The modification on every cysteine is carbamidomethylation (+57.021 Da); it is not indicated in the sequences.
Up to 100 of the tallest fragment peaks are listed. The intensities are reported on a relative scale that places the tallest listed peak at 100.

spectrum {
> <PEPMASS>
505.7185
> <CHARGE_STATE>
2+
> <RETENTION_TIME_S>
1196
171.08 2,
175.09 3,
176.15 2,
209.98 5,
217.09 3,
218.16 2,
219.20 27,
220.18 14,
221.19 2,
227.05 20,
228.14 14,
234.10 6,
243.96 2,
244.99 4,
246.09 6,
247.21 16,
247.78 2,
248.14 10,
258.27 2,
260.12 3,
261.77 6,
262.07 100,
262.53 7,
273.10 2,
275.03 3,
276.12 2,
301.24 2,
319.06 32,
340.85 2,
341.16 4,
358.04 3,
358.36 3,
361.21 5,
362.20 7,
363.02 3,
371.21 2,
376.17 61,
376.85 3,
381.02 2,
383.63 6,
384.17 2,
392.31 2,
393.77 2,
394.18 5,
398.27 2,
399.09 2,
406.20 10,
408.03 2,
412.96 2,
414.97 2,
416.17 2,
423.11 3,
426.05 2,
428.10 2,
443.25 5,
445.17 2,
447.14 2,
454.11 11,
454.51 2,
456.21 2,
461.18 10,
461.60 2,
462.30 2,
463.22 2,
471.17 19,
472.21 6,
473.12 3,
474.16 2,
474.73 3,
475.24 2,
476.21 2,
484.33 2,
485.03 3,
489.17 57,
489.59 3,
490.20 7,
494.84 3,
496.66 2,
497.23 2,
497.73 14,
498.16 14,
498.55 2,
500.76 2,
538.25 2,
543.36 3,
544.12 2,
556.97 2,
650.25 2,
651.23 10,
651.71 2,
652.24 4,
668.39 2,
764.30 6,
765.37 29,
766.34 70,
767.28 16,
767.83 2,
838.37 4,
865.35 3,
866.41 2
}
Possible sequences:
1) FVDCQGER (0.90)
Modified residues: only the fixed ones
Bonds covered: 5 of 7
Precursor neutral mass: 1009.422 Da
Fragment annotation: 175.09 is y1+, 219.20 is a2+, 247.21 is b2+, 361.21 is y3+, 362.20 is b3+, 363.02 is b3+ iso1, 471.17 is y4-H2O+, 489.17 is y4+, 650.25 is b5+, 764.30 is y6+

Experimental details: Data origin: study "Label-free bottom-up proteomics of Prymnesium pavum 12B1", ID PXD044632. Sample source (organism): Prymnesium parvum. Sample conditions: strain: 12B1; material: lyophilized cell pellet; extract: tryptic peptides (urea/SDS lysate). enzyme=trypsin. Spectra were recorded on Orbitrap Fusion using CID fragmentation. Fragment masses are of low resolution, good to about 0.5 m/z.